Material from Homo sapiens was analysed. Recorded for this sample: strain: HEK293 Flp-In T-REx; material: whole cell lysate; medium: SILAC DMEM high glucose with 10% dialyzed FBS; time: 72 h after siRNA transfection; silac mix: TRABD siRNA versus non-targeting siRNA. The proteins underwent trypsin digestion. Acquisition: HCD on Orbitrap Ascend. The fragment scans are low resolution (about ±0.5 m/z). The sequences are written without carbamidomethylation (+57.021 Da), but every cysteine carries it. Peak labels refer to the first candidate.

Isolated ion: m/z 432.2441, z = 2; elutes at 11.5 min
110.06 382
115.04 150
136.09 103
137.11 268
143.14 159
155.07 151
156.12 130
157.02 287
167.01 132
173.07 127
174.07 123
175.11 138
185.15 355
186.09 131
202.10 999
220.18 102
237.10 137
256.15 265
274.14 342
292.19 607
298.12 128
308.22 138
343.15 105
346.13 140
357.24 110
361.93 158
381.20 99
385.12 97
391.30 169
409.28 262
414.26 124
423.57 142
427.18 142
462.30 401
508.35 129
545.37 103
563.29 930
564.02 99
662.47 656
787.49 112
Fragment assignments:
- 155.07: y_1
- 292.19: y_2
- 391.30: y_3
- 462.30: y_4
- 563.29: y_5
- 662.47: y_6
- 202.10: b_2
- 137.11: y_1-H2O
- 274.14: y_2-H2O
- 545.37: y_5-H2O
- 185.15: b_2-NH3
- 385.12: b_4-NH3
- 110.06: Imm-H
ID: SNVTAVHK[Label:13C(6)15N(2)] (prob. 99%)
Elemental formula: C30[13C]6H62N10[15N]2O12 | Theoretical neutral mass: 862.4752 Da | Taxon: Homo sapiens | Observed mass: 862.474 Da